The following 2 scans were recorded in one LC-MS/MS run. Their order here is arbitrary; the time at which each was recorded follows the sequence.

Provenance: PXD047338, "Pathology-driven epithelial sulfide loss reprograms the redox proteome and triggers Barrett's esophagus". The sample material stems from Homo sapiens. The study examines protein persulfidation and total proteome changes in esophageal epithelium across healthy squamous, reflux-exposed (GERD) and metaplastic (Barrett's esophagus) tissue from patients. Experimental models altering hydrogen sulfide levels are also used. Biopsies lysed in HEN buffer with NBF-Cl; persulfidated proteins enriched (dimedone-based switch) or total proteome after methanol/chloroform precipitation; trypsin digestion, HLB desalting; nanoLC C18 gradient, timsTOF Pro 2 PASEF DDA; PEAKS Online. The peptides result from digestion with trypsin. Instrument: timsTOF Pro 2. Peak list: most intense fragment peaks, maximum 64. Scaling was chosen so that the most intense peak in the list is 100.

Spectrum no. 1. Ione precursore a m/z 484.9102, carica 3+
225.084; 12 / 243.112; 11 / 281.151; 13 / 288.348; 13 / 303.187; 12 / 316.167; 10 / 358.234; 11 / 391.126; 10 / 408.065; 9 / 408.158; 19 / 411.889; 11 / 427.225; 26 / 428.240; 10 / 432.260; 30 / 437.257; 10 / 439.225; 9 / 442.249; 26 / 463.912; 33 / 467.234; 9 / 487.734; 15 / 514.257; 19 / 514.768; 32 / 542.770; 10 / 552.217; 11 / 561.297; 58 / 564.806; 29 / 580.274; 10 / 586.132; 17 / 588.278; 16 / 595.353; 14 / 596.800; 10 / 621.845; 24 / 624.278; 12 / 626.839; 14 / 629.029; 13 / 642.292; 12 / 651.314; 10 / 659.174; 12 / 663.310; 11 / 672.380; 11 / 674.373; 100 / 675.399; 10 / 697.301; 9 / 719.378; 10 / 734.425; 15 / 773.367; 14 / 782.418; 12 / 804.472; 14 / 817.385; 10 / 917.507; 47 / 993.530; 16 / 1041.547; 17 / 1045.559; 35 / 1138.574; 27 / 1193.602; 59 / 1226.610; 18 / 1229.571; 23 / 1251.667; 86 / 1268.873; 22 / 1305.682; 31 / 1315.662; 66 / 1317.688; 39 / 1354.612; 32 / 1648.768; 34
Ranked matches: {"M(ox)IM(ox)QDKLEKER": "99%"}
Peak annotations:
243.11	b2-H2O
281.15	y4++
391.13	internal M(ox)QD
408.16	b3
432.26	y3
514.77	y8-NH3++
561.30	y4
596.80	y9++
674.37	y5
917.51	y7
1045.56	y8
1305.68	y10
Eluted at 12.2 min

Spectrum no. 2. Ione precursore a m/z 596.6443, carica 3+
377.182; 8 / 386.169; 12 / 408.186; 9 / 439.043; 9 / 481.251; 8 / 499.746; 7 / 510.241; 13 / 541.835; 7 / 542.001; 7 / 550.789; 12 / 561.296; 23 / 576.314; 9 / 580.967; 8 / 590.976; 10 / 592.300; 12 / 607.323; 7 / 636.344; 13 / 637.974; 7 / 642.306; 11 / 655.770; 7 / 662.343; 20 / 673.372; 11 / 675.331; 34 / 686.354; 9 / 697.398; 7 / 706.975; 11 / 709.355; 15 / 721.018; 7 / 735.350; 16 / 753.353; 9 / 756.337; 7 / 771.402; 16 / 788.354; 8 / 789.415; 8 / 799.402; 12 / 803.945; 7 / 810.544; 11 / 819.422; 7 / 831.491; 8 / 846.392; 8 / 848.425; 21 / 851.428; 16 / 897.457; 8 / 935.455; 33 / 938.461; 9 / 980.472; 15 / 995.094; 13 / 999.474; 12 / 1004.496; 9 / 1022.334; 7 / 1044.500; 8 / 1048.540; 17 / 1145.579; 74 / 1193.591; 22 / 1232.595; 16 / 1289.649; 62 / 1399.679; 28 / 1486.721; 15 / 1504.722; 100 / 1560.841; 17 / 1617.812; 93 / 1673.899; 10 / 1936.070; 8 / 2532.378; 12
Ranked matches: {"GLLSQGSPLSWEETKR": "99%"}
Peak annotations:
590.98	precursor-NH3+++
662.34	y5
709.36	y12++
848.43	y6
935.46	y7
1048.54	y8
1145.58	y9
1289.65	y11
1399.68	y12-H2O
1486.72	y13-H2O
1504.72	y13
1617.81	y14
Eluted at 75.4 min